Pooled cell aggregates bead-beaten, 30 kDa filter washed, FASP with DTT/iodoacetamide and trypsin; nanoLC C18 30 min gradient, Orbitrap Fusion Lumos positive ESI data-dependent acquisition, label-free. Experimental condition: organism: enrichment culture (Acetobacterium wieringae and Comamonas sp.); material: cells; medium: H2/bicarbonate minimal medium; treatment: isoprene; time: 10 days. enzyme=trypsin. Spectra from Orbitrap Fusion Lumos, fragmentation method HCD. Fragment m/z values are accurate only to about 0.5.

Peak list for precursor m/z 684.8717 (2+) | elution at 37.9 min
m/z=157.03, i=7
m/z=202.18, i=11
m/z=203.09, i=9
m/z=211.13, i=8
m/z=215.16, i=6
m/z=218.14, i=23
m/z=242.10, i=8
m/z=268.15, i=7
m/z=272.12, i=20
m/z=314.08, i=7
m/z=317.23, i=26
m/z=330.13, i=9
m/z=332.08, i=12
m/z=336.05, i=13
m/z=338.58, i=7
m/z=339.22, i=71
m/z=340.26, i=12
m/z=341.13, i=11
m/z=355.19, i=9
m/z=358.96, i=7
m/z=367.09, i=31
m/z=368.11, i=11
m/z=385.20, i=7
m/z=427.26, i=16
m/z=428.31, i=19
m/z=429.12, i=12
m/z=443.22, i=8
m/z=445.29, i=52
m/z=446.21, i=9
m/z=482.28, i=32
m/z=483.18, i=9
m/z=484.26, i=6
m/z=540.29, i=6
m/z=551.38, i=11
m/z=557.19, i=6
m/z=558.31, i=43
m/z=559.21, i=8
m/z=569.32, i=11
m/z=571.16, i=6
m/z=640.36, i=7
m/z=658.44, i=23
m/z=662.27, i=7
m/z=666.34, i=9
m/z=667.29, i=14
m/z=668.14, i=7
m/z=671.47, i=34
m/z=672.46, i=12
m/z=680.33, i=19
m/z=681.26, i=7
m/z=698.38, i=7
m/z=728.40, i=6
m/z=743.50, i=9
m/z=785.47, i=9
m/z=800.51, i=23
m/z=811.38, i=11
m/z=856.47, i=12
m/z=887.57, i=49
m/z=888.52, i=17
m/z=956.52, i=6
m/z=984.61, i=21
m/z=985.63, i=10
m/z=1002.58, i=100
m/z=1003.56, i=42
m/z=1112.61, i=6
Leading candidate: (pyro)-QVGVDSELIQVAK (secure, 99%)
Modified residues: cyclisation to pyroglutamate on the N-terminus
Elemental formula: C60H101N15O21
Bond coverage: 10 of 12
Neutral mass: 1367.729 Da
What each peak is: 211.13 = b2; 218.14 = y2; 268.15 = b3; 317.23 = y3; 339.22 = a4; 367.09 = b4; 427.26 = y4-H2O; 428.31 = y4-NH3; 445.29 = y4; 446.21 = y4 M+1; 482.28 = b5; 483.18 = b5 M+1; 540.29 = y5-H2O; 551.38 = y10²⁺ or b6-H2O; 558.31 = y5; 559.21 = y5 M+1; 569.32 = b6; 671.47 = y6; 672.46 = y6 M+1; 680.33 = b7-H2O; 698.38 = b7; 800.51 = y7; 811.38 = b8; 887.57 = y8; 888.52 = y8 M+1; 1002.58 = y9; 1003.56 = y9 M+1